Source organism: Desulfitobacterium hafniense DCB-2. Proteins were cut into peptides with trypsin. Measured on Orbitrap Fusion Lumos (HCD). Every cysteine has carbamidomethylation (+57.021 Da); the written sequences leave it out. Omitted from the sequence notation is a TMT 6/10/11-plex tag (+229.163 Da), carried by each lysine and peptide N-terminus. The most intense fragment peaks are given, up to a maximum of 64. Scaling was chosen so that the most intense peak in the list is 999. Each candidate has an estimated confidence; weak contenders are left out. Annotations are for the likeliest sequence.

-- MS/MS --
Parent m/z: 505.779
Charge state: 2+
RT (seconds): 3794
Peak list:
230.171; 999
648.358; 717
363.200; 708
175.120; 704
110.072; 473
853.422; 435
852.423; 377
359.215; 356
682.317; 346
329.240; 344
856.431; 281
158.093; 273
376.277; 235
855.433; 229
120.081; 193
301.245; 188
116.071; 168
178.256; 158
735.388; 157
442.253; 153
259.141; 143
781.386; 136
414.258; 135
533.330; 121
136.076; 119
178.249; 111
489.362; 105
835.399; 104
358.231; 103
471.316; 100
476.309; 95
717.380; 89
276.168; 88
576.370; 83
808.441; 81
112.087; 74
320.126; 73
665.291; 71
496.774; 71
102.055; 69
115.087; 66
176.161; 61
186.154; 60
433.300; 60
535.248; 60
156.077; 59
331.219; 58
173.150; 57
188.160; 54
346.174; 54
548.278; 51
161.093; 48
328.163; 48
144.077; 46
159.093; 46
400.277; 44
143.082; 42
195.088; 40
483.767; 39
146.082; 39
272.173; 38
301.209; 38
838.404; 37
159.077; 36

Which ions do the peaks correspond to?
112.087 imm R-NH3
120.081 imm F
158.093 y1-NH3
175.120 y1
230.171 tag ion
259.141 y2-NH3
276.168 y2
301.245 a1
320.126 int FGD
329.240 b1
346.174 y3-NH3
363.200 y3
476.309 b2
496.774 prec-H2O²⁺
533.330 b3
535.248 y5
648.358 b4
665.291 y6-NH3
682.317 y6
717.380 b5-H2O
735.388 b5

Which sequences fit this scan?
1) VFGDSTR (99%)

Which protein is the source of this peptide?
Transcriptional regulator, ArsR family (Dhaf_0925, B8FYA1), residues 43 to 49.

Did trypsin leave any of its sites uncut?
There are none.

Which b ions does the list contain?
b1, b2, b3, b4 and b5.